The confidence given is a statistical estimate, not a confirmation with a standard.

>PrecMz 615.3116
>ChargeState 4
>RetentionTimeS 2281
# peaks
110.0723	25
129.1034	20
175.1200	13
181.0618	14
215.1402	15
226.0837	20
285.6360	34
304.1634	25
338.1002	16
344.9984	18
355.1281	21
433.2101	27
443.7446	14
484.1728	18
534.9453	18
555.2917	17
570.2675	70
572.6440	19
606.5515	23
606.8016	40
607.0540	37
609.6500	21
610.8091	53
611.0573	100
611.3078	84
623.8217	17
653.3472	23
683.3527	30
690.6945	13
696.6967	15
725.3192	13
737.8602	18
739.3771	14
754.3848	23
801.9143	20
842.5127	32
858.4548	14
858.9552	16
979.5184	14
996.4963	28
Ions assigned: precursor-NH3 4+ at 611.0573, precursor-NH3 4+ M+1 at 611.3078, y4 at 570.2675, precursor-H2O 4+ at 610.8091, b10 2+ at 606.8016, y4 2+ at 285.6360, y5 at 683.3527, y8 at 996.4963, y3 at 433.2101, y2 at 304.1634, imm H at 110.0723, y6 at 754.3848, y16 3+ at 653.3472, b3-NH3 at 355.1281, b2-NH3 at 226.0837, y13 2+ at 801.9143, y14 3+ at 572.6440, y12 2+ at 737.8602, b4-NH3 at 484.1728, y13 3+ at 534.9453, y10 2+ at 623.8217, y9 2+ at 555.2917, y14 2+ M+1 at 858.9552, y18 3+ at 739.3771, y16 2+ at 979.5184, y14 2+ at 858.4548, b6-H2O at 725.3192, y1 at 175.1200
Top candidate: QNEELEIKNNHLNQAIHEER
Reliability: 99%
Modifications: none; Calculated mass: 2457.1997 Da; Precursor error: +7.2 ppm; Explained intensity: 77%; Bonds covered: 14 of 19; Protein's organism: Homo sapiens; Residues whose order the peaks leave open: Q1-N2, L5-E6, N13-Q14

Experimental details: The specimen is from Homo sapiens. Protein digestion was performed with trypsin. Fragmentation was carried out by HCD.